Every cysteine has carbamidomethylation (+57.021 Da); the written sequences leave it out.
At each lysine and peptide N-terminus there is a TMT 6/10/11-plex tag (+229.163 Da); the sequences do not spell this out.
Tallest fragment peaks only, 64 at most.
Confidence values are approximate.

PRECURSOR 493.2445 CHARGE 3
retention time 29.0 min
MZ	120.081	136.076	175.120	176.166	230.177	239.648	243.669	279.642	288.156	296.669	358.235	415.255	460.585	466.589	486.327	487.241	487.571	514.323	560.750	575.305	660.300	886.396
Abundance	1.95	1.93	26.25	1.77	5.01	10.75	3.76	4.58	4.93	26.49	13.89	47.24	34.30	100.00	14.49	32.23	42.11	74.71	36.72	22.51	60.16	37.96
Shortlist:
1. QGVY[+79.9663]ENFRR (high)
Modifications: phosphorylation on Y4 | Chemical formula: C59[13C]4H98N18[15N]O20P | Error: +2.6 ppm | Share of listed intensity explained: 71% | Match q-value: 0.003 | Protein match: Rho guanine nucleotide exchange factor TIAM1 (TIAM1, Q13009) | Location: 381-389 | Taxon: Homo sapiens | Order not shown by the fragments: Y4-E5, F7-R8
Assigned peaks:
- 120.081: immonium F
- 136.076: immonium Y
- 175.120: y1
- 239.648: y3++
- 288.156: y4-NH3++
- 296.669: y4++
- 358.235: b1
- 415.255: b2
- 460.585: parent-H3PO4+++
- 486.327: a3
- 487.241: parent-H2O+++
- 487.571: parent-NH3+++
- 514.323: b3
- 560.750: y8++
- 575.305: y4-NH3
- 886.396: b5

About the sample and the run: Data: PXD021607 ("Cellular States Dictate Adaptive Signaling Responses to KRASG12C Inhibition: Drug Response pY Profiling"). Sample organism: Homo sapiens. Experimental condition: material: KRAS G12C lung cancer cell lines; genotype: KRAS G12C; extract: phosphotyrosine peptide enrichment (anti-pY-1000 and IMAC). Proteins were cut into peptides with trypsin. Acquired on Q Exactive.